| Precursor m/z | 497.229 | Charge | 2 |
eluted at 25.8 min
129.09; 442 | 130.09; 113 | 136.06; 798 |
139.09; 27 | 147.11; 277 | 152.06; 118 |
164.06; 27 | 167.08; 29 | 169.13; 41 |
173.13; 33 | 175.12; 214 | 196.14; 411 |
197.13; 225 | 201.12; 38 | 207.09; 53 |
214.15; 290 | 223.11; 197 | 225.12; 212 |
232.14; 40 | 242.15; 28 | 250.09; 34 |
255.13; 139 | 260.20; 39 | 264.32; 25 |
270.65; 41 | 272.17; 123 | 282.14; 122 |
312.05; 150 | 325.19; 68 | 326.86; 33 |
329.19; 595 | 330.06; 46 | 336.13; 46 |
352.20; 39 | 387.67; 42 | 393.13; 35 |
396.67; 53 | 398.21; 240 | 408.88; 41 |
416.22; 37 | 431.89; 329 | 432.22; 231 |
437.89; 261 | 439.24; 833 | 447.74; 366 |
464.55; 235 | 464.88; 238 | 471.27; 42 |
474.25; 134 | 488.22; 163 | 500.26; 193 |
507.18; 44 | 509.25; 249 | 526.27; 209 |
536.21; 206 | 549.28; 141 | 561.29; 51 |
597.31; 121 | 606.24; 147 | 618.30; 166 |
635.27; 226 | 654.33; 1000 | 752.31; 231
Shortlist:
1) QLGAQS(+79.97)PGR	99%
Mods: phosphorylation on S6
Chemical formula: C37H65N14O16P
Explained intensity: 32%
Bond coverage: 4 of 8
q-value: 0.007
Peak assignments: 654.33 = y7-H3PO4, 329.19 = y3, 214.15 = a2, 398.21 = y4-H3PO4, 752.31 = y7, 175.12 = y1, 225.12 = b2-NH3, 526.27 = y5-H3PO4, 488.22 = precursor-H2O++, 606.24 = y5-H2O, 282.14 = b3-NH3, 597.31 = y6-H3PO4, 232.14 = y2, 352.20 = b4-H2O, 242.15 = b2

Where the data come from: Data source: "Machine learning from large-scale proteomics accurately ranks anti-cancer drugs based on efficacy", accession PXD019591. organism=Homo sapiens. Digestion enzyme: trypsin. Spectrometer: Q Exactive Plus.